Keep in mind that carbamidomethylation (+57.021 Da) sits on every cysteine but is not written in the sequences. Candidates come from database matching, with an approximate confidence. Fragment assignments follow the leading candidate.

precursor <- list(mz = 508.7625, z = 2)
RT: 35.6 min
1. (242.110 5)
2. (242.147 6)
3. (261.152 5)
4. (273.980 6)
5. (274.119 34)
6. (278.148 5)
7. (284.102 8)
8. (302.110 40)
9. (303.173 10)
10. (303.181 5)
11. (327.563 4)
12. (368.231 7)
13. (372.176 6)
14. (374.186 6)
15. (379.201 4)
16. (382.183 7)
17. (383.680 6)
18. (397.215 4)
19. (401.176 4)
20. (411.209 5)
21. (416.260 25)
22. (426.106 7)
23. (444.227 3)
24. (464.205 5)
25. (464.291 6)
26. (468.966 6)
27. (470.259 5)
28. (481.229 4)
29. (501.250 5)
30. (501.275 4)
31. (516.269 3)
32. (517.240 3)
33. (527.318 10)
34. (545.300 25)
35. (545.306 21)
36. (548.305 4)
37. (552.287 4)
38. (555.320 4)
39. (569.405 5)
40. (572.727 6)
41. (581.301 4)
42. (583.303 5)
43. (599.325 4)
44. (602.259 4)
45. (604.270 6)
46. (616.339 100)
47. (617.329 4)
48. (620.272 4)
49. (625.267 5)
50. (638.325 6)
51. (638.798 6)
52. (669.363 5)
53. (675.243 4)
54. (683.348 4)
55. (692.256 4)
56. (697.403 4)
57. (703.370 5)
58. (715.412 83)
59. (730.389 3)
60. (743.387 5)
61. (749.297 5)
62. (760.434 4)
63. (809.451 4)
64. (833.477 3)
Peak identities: 303.181 y3, 416.260 y4, 545.306 y5, 616.339 y6, 715.412 y7, 302.110 b2, 401.176 b3, 599.325 y6-NH3, 697.403 y7-H2O, 284.102 b2-H2O, 274.119 a2, 242.147 int. IGA
Best candidate: DWVAEIGAR, very high, 99%
Molecular formula: C45H69N13O14
Monoisotopic mass: 1015.5087 Da
Precursor error: +1.7 ppm
Protein: Putative acyl-CoA synthetase CCNA_01223 (CCNA_01223, A0A0H3C605)
Species: Caulobacter vibrioides
Measured neutral mass: 1015.510 Da

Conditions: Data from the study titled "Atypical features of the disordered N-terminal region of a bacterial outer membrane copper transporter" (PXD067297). The sample originates from Caulobacter vibrioides NA1000. Experimental condition: strain: NA1000; medium: PYE. Proteins were subjected to digestion with trypsin. Acquisition was done on timsTOF Pro.